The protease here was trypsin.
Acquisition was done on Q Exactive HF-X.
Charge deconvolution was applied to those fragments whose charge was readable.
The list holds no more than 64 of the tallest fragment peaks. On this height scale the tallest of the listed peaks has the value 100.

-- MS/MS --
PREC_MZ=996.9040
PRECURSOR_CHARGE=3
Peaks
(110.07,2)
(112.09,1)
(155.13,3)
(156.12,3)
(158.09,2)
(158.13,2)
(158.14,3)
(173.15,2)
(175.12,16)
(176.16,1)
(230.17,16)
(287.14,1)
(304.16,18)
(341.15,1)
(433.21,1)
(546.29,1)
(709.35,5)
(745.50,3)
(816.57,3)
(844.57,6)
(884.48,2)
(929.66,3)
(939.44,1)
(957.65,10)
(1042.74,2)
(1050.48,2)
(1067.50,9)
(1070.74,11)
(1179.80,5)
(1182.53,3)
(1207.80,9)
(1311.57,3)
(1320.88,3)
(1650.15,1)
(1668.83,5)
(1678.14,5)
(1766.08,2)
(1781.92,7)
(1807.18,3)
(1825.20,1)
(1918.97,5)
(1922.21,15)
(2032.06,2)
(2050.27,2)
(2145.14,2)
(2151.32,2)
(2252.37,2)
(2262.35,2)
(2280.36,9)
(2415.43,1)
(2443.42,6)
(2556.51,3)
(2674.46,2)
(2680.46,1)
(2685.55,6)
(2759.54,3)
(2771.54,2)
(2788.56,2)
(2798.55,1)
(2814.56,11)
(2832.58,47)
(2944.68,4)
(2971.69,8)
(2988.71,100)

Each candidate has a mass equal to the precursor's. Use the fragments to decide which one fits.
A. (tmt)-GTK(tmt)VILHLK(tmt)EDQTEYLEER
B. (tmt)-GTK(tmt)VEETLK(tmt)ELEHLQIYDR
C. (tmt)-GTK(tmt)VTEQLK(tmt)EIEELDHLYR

Chosen: A ((tmt)-GTK(tmt)VILHLK(tmt)EDQTEYLEER).

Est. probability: 99%
Matched peaks: 110.07: imm H, 112.09: imm R-NH3, 158.09: y1-NH3, 175.12: y1, 230.17: cleaved tag, 287.14: y2-NH3, 304.16: y2, 433.21: y3, 546.29: y4, 709.35: y5, 745.50: b3, 816.57: a4, 844.57: b4, 929.66: a5, 939.44: y7, 957.65: b5, 1042.74: a6, 1050.48: y8-NH3, 1067.50: y8, 1070.74: b6, 1179.80: a7, 1182.53: y9, 1207.80: b7, 1311.57: y10, 1320.88: b8, 1650.15: a9, 1668.83: y11, 1678.14: b9, 1781.92: y12, 1807.18: b10, 1918.97: y13, 1922.21: b11, 2032.06: y14, 2050.27: b12, 2145.14: y15, 2151.32: b13, 2252.37: a14, 2262.35: b14-H2O, 2280.36: b14, 2415.43: a15, 2443.42: b15, 2556.51: b16, 2685.55: b17, 2988.71: parent